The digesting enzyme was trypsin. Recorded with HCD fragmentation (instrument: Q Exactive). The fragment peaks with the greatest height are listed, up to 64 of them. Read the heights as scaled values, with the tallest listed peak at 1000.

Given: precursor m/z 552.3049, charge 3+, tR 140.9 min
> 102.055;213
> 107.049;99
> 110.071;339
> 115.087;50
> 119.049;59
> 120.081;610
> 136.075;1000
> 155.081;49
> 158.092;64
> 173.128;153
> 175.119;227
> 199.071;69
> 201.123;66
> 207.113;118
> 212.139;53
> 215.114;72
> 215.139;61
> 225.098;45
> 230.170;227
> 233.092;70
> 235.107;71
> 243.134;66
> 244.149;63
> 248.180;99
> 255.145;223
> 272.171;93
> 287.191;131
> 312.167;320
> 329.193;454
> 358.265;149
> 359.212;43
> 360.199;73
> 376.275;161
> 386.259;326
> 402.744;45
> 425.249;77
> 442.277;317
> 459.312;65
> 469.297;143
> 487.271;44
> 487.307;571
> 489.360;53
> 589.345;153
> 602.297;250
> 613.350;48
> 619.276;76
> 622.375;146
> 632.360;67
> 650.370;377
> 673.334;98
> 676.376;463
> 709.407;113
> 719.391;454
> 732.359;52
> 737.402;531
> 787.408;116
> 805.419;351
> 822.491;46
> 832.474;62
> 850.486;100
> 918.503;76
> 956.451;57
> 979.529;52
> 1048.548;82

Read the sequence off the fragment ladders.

The precursor is at m/z 552.3049, its charge is 3+, and its neutral mass is 1653.893 Da.

The y series is read from the C-terminus and starts from water plus a proton (19.018):
y1 175.119: +156.101 = R
y2 272.171: +97.052 = P
y3 329.193: +57.022 = G
y4 442.277: +113.084 = L/I
y5 589.345: +147.068 = F
y6 676.376: +87.031 = S
y7 805.419: +129.043 = E
y8 918.503: +113.084 = L/I
The gap from the last y ion to the whole peptide (MH+) is 736.40, which corresponds to residues left unassigned

Take a proton (1.007) as the start and read the b series from the N-terminus:
b1 287.191: +286.184 = G with the terminal +229.16
b2 386.259: +99.068 = V
b3 487.307: +101.048 = T
b4 650.370: +163.063 = Y
b5 737.402: +87.032 = S
b6 850.486: +113.084 = L/I
b7 979.529: +129.043 = E

The peptide (tmt)-GVTYSLESFLGPR is the match, with a theoretical mass of 1653.893 Da. The ladders do not distinguish L from I.

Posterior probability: 99%
Assigned peaks: y1 = 175.119; y2 = 272.171; y3 = 329.193; y4 = 442.277; y5 = 589.345; y6 = 676.376; y7 = 805.419; y8 = 918.503; b1 = 287.191; b2 = 386.259; b3 = 487.307; b4 = 650.370; b5 = 737.402; b6 = 850.486; b7 = 979.529; y1-NH3 = 158.092; y2-NH3 = 255.145; y3-NH3 = 312.167; y4-NH3 = 425.249; y7-H2O = 787.408; b3-H2O = 469.297; b4-H2O = 632.360; b5-H2O = 719.391; b6-H2O = 832.474; b8-H2O = 1048.548; a2 = 358.265; a3 = 459.312; a4 = 622.375; a5 = 709.407; a6 = 822.491; internal GP = 155.081; internal VT-CO = 173.128; internal VT = 201.123; internal SF-CO = 207.113; internal LE-CO = 215.139; internal SF = 235.107; internal LE = 243.134; immonium E = 102.055; immonium F = 120.081; immonium Y = 136.075; tag ion = 230.170